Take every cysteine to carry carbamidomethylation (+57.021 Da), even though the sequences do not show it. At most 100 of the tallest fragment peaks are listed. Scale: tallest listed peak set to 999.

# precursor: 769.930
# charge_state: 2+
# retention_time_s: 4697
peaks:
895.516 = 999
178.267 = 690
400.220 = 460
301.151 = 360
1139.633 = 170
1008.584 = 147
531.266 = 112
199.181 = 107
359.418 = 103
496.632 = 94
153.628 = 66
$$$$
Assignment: (+43.01)-GTVVMIPIYPLHR - low
Ion assignments:
  895.516 y7
  1008.584 y8
  1139.633 y9
  301.151 b3
  400.220 b4
  531.266 b5

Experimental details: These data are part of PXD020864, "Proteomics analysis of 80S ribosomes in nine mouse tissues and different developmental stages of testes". The sample analysed here came from Mus musculus. Experimental condition: material: liver; time: adult; extract: 80S ribosome (monosome) proteins. Digested with trypsin. Run on Orbitrap Fusion Lumos, fragmented with HCD.